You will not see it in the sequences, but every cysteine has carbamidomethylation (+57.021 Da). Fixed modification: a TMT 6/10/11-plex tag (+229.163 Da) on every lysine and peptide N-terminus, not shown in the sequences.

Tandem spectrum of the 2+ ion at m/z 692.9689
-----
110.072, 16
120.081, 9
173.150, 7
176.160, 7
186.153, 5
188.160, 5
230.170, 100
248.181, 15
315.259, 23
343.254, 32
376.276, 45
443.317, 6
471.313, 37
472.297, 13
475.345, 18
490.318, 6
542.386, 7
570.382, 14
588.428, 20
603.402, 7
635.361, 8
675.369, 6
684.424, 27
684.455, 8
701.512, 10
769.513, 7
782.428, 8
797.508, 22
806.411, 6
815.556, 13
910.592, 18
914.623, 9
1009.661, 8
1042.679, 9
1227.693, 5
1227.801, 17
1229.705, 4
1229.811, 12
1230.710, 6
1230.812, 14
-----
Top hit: LQVNILVK, probability 0.99
Mods: only the fixed ones; Theoretical neutral mass: 1383.9219 Da; Error: +1.0 ppm; Cleavages seen: 7 of 7; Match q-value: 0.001; Protein: Platelet glycoprotein 4 (Cd36, Q08857); Position in protein: 387-394; Taxon: Mus musculus; Residues whose order the peaks leave open: none
Assignments: 230.17 (cleaved tag), 376.28 (y1), 471.31 (b2), 343.25 (b1), 684.42 (b4), 315.26 (a1), 797.51 (b5), 588.43 (y3), 475.35 (y2), 910.59 (b6), 570.38 (b3), 815.56 (y5), 701.51 (y4), 914.62 (y6), 1042.68 (y7), 684.46 (precursor-NH3++), 1009.66 (b7), 542.39 (a3), 769.51 (a5), 443.32 (a2)

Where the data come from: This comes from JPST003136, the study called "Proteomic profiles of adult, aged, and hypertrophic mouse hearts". Derived from Mus musculus. Sample details: strain: C57BL/6J; material: heart left ventricle. Proteins were subjected to digestion with trypsin. The peptide ions were fragmented by HCD; the mass spectrometer was Q Exactive.